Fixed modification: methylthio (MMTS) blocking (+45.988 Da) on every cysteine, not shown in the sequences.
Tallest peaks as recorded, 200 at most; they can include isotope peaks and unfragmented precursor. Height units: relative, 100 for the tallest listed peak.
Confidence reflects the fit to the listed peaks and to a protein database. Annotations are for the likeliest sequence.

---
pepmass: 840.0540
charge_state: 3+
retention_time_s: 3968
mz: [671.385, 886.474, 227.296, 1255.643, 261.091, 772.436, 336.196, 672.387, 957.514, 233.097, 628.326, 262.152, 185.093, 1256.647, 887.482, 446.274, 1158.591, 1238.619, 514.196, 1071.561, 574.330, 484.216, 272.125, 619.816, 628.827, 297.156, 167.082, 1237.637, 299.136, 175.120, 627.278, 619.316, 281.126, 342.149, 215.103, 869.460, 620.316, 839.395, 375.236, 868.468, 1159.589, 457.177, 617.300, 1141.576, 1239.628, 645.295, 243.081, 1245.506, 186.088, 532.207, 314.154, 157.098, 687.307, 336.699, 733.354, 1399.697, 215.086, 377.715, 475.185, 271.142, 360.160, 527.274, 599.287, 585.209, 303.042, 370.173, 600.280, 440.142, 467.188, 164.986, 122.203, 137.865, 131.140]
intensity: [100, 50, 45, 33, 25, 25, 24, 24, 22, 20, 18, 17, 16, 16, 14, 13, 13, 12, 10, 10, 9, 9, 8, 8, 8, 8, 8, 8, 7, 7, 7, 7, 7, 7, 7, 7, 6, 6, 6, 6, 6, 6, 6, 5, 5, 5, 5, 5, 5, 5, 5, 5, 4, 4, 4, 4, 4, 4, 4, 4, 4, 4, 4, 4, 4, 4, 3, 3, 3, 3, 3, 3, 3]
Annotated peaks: [(157.098, "internal-SP-CO"), (167.082, "internal-SP-H2O"), (175.120, "y1"), (185.093, "internal-SP"), (186.088, "internal-NA"), (215.103, "internal-VD"), (233.097, "a2"), (243.081, "b2-H2O"), (261.091, "b2"), (262.152, "y2"), (272.125, "internal-VDG"), (281.126, "internal-PSN-H2O"), (297.156, "internal-PQA"), (299.136, "internal-PSN"), (336.196, "y6++"), (336.699, "y6++ isotope"), (342.149, "b3-H2O"), (360.160, "b3"), (370.173, "internal-PSNA"), (375.236, "y3"), (377.715, "y7-H2O++"), (446.274, "y4"), (457.177, "b4-H2O"), (475.185, "b4"), (484.216, "internal-PSNAN"), (514.196, "b5-H2O"), (527.274, "y10-H2O++"), (532.207, "b5"), (574.330, "y5"), (617.300, "a6"), (619.316, "y12-H2O++"), (619.816, "y12-NH3++"), (620.316, "y12-NH3++ isotope"), (627.278, "b6-H2O"), (628.326, "y12++"), (628.827, "y12++ isotope"), (645.295, "b6"), (671.385, "y6"), (672.387, "y6 isotope"), (772.436, "y7"), (868.468, "y8-H2O"), (886.474, "y8"), (887.482, "y8 isotope"), (957.514, "y9"), (1071.561, "y10"), (1158.591, "y11"), (1159.589, "y11 isotope"), (1237.637, "y12-H2O"), (1238.619, "y12-NH3"), (1239.628, "y12-NH3 isotope"), (1245.506, "b13-H2O"), (1255.643, "y12"), (1256.647, "y12 isotope"), (1399.697, "y14")]
Suggested sequence: EMVDGIDNSGTGSPSNANTPQALSR (99%)
Modified residues: none; Precursor mass error: +0.0 ppm; Intensity explained: 85%; Backbone bonds with an ion: 18 of 24; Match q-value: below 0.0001; Observed mass: 2517.140 Da; Residues the ladder does not order: E1-M2, D7-T11, G12-S13

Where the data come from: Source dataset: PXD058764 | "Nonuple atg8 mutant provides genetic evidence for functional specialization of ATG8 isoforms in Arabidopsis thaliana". Taxon: Arabidopsis thaliana. Experimental condition: strain: Col-0; material: seedlings, 7-day-old; extract: streptavidin pull-down of biotinylated proteins, on-bead trypsin digest. The digestion used trypsin. Instrument = Orbitrap Exploris 480; fragmentation = HCD.